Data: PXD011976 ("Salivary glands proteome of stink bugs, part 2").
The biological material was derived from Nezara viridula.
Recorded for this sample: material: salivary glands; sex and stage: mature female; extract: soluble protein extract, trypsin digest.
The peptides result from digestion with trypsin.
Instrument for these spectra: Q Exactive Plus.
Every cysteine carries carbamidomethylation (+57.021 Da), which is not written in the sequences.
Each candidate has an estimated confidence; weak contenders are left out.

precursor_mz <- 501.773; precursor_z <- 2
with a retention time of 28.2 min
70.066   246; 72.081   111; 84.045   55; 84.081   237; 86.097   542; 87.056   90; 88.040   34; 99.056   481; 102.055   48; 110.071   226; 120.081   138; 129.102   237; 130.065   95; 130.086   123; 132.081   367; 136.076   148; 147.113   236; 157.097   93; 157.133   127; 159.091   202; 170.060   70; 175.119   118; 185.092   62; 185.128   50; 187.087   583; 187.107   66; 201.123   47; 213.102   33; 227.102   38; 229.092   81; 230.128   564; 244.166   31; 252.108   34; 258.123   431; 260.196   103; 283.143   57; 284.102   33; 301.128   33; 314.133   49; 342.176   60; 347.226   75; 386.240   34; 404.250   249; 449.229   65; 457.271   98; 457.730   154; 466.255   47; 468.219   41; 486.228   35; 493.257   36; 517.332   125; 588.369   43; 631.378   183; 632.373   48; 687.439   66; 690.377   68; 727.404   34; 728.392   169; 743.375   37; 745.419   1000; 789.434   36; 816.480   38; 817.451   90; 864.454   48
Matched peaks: y1 +K at 147.11, y2 +I at 260.20, y3 +S at 347.23, y4 +G at 404.25, y5 +L at 517.33, y6 +N at 631.38, y7 +N at 745.42, y8++ +W at 466.26, b2 +AW at 258.12, y1-H2O at 129.10, y1-NH3 at 130.09, y4-H2O at 386.24, y7-H2O at 727.40, y7-NH3 at 728.39, a2 at 230.13, precursor-NH3++ at 493.26, internal-SI at 201.12, internal-NN at 229.09, internal-WN at 301.13, internal-NNL at 342.18, imm. K-NH3 at 84.08, imm. L/I at 86.10, imm. N at 87.06, imm. W at 159.09
What it could be:
- AWNNLGSIK (0.99)
Modifications: none; Molecular formula: C45H71N13O13; Bond coverage: 8 of 8; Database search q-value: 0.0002; Source protein: Uncharacterized protein (NEZAVI_LOCUS12385, A0A9P0HLD6)